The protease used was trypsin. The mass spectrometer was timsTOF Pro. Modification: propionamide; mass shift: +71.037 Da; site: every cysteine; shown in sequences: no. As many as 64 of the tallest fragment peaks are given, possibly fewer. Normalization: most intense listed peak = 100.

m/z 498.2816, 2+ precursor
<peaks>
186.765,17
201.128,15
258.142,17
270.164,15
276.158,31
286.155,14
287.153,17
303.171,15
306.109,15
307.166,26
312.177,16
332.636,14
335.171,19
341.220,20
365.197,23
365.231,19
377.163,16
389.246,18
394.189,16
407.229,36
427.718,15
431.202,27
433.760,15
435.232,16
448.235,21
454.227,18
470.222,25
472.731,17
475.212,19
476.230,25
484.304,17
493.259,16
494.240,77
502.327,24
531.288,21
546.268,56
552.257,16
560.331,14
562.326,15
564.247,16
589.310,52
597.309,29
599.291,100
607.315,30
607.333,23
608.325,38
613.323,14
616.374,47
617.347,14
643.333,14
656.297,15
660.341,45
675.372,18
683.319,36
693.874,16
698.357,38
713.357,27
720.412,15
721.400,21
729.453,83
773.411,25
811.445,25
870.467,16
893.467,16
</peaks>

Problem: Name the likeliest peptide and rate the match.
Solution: EHLNLLEK, probability 99%

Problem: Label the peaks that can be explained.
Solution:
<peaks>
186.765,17 none
201.128,15 none
258.142,17 y2-H2O
270.164,15 none
276.158,31 y2
286.155,14 none
287.153,17 none
303.171,15 none
306.109,15 none
307.166,26 none
312.177,16 none
332.636,14 none
335.171,19 none
341.220,20 int(LNL)
365.197,23 int(HLN)
365.231,19 y6²⁺
377.163,16 none
389.246,18 y3
394.189,16 none
407.229,36 none
427.718,15 none
431.202,27 none
433.760,15 y7²⁺
435.232,16 none
448.235,21 none
454.227,18 none
470.222,25 none
472.731,17 none
475.212,19 none
476.230,25 b4-H2O
484.304,17 y4-H2O
493.259,16 none
494.240,77 b4
502.327,24 y4
531.288,21 none
546.268,56 none
552.257,16 none
560.331,14 none
562.326,15 none
564.247,16 none
589.310,52 b5-H2O
597.309,29 none
599.291,100 none
607.315,30 b5
607.333,23 none
608.325,38 none
613.323,14 none
616.374,47 y5
617.347,14 none
643.333,14 none
656.297,15 none
660.341,45 none
675.372,18 none
683.319,36 none
693.874,16 none
698.357,38 none
713.357,27 none
720.412,15 b6
721.400,21 none
729.453,83 y6
773.411,25 none
811.445,25 none
870.467,16 none
893.467,16 none
</peaks>

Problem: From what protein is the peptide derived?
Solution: Band 4.1-like protein 1 (EPB41L1, Q9H4G0), residues 128 to 135; the same sequence is also encoded elsewhere (other genes: 2).

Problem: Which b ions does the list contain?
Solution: b4, b5 and b6.